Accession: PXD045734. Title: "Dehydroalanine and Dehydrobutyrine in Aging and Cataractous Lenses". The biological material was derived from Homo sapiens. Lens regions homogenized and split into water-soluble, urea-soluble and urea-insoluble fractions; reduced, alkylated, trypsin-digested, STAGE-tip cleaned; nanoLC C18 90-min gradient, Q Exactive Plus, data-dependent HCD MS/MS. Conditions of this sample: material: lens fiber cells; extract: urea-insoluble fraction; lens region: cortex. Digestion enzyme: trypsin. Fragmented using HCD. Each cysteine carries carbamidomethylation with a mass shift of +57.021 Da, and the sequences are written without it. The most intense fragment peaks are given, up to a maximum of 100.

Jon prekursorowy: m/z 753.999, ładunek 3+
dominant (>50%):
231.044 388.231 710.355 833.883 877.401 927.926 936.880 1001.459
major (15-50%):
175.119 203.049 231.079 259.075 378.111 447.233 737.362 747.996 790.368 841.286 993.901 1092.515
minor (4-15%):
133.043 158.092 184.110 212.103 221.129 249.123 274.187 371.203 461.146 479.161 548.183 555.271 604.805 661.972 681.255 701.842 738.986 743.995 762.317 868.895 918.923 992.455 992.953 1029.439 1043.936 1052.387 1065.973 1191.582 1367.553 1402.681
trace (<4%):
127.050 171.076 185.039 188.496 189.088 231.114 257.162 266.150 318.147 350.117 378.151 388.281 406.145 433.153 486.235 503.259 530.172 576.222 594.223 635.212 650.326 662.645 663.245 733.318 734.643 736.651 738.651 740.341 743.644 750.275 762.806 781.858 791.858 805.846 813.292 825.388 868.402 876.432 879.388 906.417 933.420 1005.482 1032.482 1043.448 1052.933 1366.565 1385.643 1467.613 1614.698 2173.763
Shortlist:
1. M[Oxidation]E[Dehydrated]FTSSCPNVSERSFDNVR: fairly confident
PTMs: oxidation on M1 and dehydration on E2 | Chemical formula: C93H142N28O34S2 | Calculated mass: 2258.9685 Da | Backbone bonds with an ion: 15 of 18 | Protein: Beta-crystallin A3 (CRYBA1, P05813) | Taxon: Homo sapiens | Order taken from the database: M1-E2, P8-N9, S11-E12
Ion assignments:
y1	175.119
y2	274.187
y3	388.231
y4	503.259
y5	650.326
y6	737.362
y7 2+	447.233
y9 2+	555.271
y10 2+	604.805
y12 2+	710.355
y13 2+	790.368
y14 2+	833.883
y15 2+	877.401
y16 2+	927.926
y17 2+	1001.459
b2	259.075
b3	406.145
b5	594.223
b6	681.255
b7	841.286
b9	1052.387
b13 2+	762.317
b16 2+	936.880
b17 2+	993.901
y1-NH3	158.092
y2-NH3	257.162
y3-NH3	371.203
y4-NH3	486.235
y7-NH3	876.432
y8-NH3	1005.482
y9-NH3	1092.515
y10-NH3	1191.582
y12-NH3	1402.681
y12-NH3 2+	701.842
y13-NH3 2+	781.858
y15-H2O 2+	868.402
y15-NH3 2+	868.895
y16-H2O 2+	918.923
y17-H2O 2+	992.455
y17-NH3 2+	992.953
b6-H2O	663.245
a2	231.079
a3	378.151
a7	813.292
prec-H2O 3+	747.996
int. TS-H2O	171.076
int. PN-CO	184.110
int. TS	189.088
int. PN	212.103
int. FT-CO	221.129
int. FT-H2O	231.114
int. FT	249.123
C(cam) immonium	133.043